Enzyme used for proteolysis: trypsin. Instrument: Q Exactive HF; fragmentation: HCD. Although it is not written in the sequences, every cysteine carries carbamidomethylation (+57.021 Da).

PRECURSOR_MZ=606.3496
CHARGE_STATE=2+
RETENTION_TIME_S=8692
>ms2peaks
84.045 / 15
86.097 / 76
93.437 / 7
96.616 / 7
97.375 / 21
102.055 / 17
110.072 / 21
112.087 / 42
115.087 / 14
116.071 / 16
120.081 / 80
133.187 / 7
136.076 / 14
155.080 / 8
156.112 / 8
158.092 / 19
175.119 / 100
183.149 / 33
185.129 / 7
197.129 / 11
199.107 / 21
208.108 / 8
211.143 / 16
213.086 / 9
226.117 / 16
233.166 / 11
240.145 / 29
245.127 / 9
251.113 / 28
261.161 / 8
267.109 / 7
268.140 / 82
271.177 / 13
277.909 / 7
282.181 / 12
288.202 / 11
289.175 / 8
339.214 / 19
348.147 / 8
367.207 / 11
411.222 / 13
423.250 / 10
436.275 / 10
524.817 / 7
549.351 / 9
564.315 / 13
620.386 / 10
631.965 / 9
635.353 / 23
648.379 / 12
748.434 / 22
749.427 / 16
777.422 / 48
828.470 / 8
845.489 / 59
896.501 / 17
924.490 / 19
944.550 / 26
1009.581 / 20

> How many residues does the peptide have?
A total of 10 residues.

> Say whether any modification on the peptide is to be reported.
Yes. Mods: cyclisation to pyroglutamate on the N-terminus.

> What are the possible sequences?
#1 (pyro)-QRVPLAEFLR, 0.99

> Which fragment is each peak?
84.045 is a1; 86.097 is L/I immonium; 102.055 is E immonium; 112.087 is R-NH3 immonium; 120.081 is F immonium; 158.092 is y1-NH3; 175.119 is y1; 183.149 is int PL-CO; 185.129 is int LA; 197.129 is int VP; 211.143 is int PL; 233.166 is int FL-CO; 240.145 is a2; 251.113 is b2-NH3; 261.161 is int FL; 268.140 is b2; 271.177 is y2-NH3; 282.181 is int PLA; 288.202 is y2; 289.175 is b5 2+; 339.214 is a3; 367.207 is b3; 411.222 is int PLAE; 423.250 is y7 2+; 564.315 is y4; 620.386 is a6; 635.353 is y5; 648.379 is b6; 748.434 is y6; 749.427 is a7; 777.422 is b7; 828.470 is y7-NH3; 845.489 is y7; 896.501 is a8; 924.490 is b8; 944.550 is y8

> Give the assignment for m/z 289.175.
m/z 289.175 is identified as b5 2+, representing the first 5 residues (QRVPL), charge 2+.

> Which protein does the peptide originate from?
IC97/Casc1 N-terminal domain-containing protein (CHLRE_14g631200v5, A0A2K3CYR5), residues 115 to 124; the same sequence is also encoded elsewhere (other genes: 1).

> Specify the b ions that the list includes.
b2, b3, b5, b6, b7 and b8.

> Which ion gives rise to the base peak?
The peak at m/z 175.119 is assigned to y1, which represents the last residue (R), charge 1+.